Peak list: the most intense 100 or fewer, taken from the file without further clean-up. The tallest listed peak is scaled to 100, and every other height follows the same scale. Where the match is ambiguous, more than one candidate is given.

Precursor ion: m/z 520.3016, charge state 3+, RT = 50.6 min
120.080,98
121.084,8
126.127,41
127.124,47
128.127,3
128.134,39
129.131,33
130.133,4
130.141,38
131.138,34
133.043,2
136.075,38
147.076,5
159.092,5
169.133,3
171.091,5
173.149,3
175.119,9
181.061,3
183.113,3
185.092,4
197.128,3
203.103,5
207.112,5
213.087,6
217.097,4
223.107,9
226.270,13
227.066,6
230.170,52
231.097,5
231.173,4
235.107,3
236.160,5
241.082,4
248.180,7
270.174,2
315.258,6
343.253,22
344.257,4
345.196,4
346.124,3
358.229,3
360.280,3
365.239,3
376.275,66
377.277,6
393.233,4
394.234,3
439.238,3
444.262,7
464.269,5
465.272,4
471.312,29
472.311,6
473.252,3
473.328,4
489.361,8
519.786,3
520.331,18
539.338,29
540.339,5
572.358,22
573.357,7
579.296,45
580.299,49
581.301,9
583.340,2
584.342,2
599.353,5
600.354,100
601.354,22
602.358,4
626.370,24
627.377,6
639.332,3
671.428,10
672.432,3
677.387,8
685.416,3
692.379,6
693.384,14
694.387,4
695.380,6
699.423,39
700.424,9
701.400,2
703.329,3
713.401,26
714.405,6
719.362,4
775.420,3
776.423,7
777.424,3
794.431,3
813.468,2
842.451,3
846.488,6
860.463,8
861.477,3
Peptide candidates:
1. (tmt)-IQEVFSSYK(tmt) | firm
Monoisotopic mass: 1557.8808 Da
Error: +1.4 ppm
Share of listed intensity explained: 71%
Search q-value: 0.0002
Source protein: Protein farnesyltransferase subunit beta (FNTB, P49356)
Organism: Homo sapiens
Residues the ladder does not order: none
Fragment ions: 120.08 -> immonium F, 121.08 -> immonium F+i, 126.13 -> tag reporter, 127.12 -> tag reporter, 128.13 -> tag reporter, 128.13 -> tag reporter, 129.13 -> tag reporter, 130.13 -> tag reporter, 130.14 -> tag reporter, 131.14 -> tag reporter, 136.08 -> immonium Y, 207.11 -> int FS-CO, 217.10 -> int FS-H2O, 230.17 -> whole tag, 231.17 -> whole tag+i, 235.11 -> int FS, 270.17 -> y2²⁺, 315.26 -> a1, 343.25 -> b1, 344.26 -> b1+i, 376.28 -> y1, 377.28 -> y1+i, 471.31 -> b2, 472.31 -> b2+i, 539.34 -> y2, 540.34 -> y2+i, 572.36 -> a3, 573.36 -> a3+i, 600.35 -> b3, 601.35 -> b3+i, 602.36 -> b3+2i, 626.37 -> y3, 627.38 -> y3+i, 671.43 -> a4, 672.43 -> a4+i, 699.42 -> b4, 700.42 -> b4+i, 713.40 -> y4, 714.41 -> y4+i, 842.45 -> y5-H2O, 846.49 -> b5, 860.46 -> y5

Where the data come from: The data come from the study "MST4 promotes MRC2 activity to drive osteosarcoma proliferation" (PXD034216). This one is from Homo sapiens. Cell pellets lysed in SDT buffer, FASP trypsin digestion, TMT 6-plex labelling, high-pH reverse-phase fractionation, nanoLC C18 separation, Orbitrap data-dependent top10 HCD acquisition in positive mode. Sample conditions: strain: SaOS-2; material: osteosarcoma cells; tmt mix: MST4 overexpression and empty vector control, three replicates each. Peptides were generated by digestion with trypsin. Fragmentation: HCD; instrument: Orbitrap Fusion.